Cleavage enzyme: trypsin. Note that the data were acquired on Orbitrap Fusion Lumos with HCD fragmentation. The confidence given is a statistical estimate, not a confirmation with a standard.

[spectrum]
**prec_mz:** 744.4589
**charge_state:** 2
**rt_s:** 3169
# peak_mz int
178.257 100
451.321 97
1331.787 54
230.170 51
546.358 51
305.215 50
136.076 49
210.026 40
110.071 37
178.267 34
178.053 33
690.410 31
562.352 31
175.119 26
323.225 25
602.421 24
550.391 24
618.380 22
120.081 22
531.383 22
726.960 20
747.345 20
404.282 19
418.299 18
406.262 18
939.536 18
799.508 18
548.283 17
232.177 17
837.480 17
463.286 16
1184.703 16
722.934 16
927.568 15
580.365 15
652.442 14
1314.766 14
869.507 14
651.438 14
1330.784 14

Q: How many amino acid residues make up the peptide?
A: 8 residues.

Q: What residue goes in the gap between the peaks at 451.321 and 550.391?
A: The distance between the peaks is 99.070, which fits the residue mass of valine (V), 99.068.

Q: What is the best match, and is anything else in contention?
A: [+304.2071]-TGVQFTVK[+304.2071], very strong

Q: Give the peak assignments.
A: 451.321 y1; 550.391 y2; 651.438 y3; 406.262 b1; 463.286 b2; 562.352 b3; 690.410 b4; 837.480 b5; 120.081 F immonium; 305.215 whole tag

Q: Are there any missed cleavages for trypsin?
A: Zero missed sites.

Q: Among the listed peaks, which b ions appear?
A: b1, b2, b3, b4 and b5.

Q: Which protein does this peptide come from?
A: Signal transducer and activator of transcription 1 (Stat1, P42225), residues 337 to 344.